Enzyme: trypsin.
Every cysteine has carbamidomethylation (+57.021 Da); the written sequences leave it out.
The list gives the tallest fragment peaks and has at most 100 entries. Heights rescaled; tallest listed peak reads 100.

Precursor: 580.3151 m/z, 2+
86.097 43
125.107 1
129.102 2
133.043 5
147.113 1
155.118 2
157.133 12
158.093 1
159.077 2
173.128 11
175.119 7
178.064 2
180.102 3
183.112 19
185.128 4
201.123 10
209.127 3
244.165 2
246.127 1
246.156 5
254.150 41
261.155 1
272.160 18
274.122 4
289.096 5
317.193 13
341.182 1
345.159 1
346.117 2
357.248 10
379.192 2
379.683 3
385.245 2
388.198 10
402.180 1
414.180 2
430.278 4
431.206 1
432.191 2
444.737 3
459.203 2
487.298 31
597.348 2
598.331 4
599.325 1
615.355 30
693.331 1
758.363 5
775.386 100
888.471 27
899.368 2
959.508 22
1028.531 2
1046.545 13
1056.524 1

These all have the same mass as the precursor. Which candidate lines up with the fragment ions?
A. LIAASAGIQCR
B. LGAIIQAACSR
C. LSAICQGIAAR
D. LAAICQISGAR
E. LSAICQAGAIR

LSAICQGIAAR, listed as C. b and y ions matched: 2 for A, 2 for B, 15 for C, 4 for D and 12 for E.

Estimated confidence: 99%
Identified fragments: imm L/I at 86.097, imm C(cam) at 133.043, int AI-CO at 157.133, y1-NH3 at 158.093, int SA at 159.077, a2 at 173.128, y1 at 175.119, b2-H2O at 183.112, int AI at 185.128, b2 at 201.123, a3 at 244.165, int IC-CO at 246.127, y2 at 246.156, b3-H2O at 254.150, b3 at 272.160, int IC at 274.122, int CQ at 289.096, y3 at 317.193, int AIC at 345.159, int CQG at 346.117, a4 at 357.248, y7-NH3^2 at 379.683, b4 at 385.245, y7^2 at 388.198, int ICQ at 402.180, y4 at 430.278, int SAIC at 432.191, y8^2 at 444.737, int ICQG at 459.203, y5 at 487.298, y6-NH3 at 598.331, y6 at 615.355, y7-NH3 at 758.363, y7 at 775.386, y8 at 888.471, y9 at 959.508, y10-H2O at 1028.531, y10 at 1046.545